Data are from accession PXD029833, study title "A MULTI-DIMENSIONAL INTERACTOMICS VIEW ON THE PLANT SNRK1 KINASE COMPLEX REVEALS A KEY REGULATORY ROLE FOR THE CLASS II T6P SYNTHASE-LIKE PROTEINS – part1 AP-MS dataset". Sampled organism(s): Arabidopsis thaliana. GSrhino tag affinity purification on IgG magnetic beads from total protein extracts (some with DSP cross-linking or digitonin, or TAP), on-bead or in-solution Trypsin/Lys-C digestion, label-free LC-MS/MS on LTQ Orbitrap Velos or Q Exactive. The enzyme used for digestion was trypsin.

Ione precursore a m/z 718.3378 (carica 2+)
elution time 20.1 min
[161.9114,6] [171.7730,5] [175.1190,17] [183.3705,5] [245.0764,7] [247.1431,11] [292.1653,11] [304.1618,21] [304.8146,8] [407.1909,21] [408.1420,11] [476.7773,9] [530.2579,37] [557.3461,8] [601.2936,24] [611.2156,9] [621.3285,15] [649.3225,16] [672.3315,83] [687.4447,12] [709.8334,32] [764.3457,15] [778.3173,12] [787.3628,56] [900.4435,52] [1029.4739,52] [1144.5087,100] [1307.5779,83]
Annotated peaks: y1 at 175.1190, int. DE at 245.0764, b2 at 292.1653, y2 at 304.1618, b3 at 407.1909, int. YDE at 408.1420, y4 at 530.2579, y5 at 601.2936, a5 at 621.3285, b5 at 649.3225, y6 at 672.3315, b6 at 764.3457, y7 at 787.3628, y8 at 900.4435, y10 at 1144.5087, y11 at 1307.5779
Best match: KYDEIDAAPEER (confidence 0.99)
Mods: none
Theoretical neutral mass: 1434.6627 Da
Cleavages seen: 10 of 11
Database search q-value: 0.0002
Measured neutral mass: 1434.661 Da